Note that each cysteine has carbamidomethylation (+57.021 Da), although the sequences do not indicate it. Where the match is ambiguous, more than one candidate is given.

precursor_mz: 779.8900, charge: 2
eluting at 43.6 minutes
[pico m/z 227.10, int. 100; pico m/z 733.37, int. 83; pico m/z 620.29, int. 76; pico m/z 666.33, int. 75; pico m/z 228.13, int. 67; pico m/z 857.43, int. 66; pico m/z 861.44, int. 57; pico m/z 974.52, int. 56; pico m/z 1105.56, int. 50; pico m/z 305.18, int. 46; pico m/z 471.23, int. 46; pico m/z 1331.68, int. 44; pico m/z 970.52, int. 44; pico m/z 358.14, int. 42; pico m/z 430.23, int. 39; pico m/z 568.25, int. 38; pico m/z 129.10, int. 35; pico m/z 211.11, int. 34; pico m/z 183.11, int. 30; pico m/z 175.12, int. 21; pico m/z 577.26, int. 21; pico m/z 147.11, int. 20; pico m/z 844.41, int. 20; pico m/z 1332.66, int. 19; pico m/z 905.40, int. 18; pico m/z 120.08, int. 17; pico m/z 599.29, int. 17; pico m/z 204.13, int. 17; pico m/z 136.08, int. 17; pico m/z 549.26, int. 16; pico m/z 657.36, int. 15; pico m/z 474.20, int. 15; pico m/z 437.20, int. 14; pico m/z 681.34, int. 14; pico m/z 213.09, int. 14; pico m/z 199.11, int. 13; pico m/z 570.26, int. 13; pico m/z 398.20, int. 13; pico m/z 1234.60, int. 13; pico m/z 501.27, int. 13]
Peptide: LNPEMLQIAQ(deam)DTGK, 99%
Monoisotopic mass: 1557.7709 Da
Precursor error: -3.5 ppm
Bond coverage: 11 of 13
Organism: Homo sapiens
Measured neutral mass: 1557.765 Da
Residues whose order the peaks leave open: L1-N2, Q10-D11
Annotation:
y(1) 147.11
y(2) 204.13
y(3) 305.18
y(5) 549.26
y(6) 620.29
y(7) 733.37
y(8) 861.44
y(9) 974.52
y(10) 1105.56
y(11) 1234.60
y(12) 1331.68
y(12)++ 666.33
b(2) 228.13
y(1)-H2O 129.10
y(8)-NH3 844.41
b(2)-NH3 211.11
b(4)-NH3 437.20
b(5)-NH3 568.25
b(6)-NH3 681.34
int PE-CO 199.11
int PE 227.10
int PEM 358.14
int PEML 471.23
int PEMLQ 599.29

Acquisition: The biological source of the sample is Homo sapiens. Digested with trypsin. Tandem mass spectra were obtained by HCD.